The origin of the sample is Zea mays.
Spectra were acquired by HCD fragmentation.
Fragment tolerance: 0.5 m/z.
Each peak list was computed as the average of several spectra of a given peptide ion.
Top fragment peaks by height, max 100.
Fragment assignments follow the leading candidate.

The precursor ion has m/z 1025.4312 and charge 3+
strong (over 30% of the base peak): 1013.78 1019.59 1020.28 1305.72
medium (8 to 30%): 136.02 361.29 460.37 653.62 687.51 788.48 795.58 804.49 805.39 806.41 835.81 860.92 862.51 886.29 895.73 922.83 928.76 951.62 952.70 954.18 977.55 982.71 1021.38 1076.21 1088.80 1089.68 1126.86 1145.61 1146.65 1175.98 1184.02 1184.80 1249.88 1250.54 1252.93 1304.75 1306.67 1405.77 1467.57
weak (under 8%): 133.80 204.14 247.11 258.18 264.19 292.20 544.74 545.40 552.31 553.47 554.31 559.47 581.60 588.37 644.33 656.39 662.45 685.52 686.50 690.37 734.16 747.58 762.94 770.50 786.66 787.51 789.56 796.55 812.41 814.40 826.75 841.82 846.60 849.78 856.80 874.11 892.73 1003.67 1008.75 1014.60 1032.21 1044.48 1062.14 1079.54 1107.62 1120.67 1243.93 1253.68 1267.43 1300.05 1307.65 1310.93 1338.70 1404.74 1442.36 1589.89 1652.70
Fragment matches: 136.02 Y immonium | 264.19 a2 | 292.20 b2 | 361.29 y2 | 460.37 y3 | 552.31 b4-18 | 559.47 y4 | 653.62 y10^2 | 687.51 y5 | 690.37 b5-17 | 770.50 y6-18 | 788.48 y6 | 789.56 y6 isotope | 795.58 y13^2 | 805.39 b6-17 | 835.81 b14^2 or y21^3 | 895.73 y15^2 | 928.76 y23^3 | 951.62 y7 | 952.70 y7 isotope | 1088.80 y8 | 1089.68 y8 isotope | 1145.61 y9 | 1146.65 y9 isotope | 1184.80 y20^2 | 1267.43 b10-18 | 1305.72 y10 | 1306.67 y10 isotope | 1404.74 y11 | 1467.57 b12-18 | 1589.89 y13 | 1652.70 b14-18
Peptide call: QYYDHDTN[Deamidated]SC[Carbamidomethyl]AEGQVC[Carbamidomethyl]GHYTQVVWR
Confidence: 55%
Also possible: QYYDHDTNSC[Carbamidomethyl]AEGQ[Deamidated]VC[Carbamidomethyl]GHYTQVVWR (prob. 40%)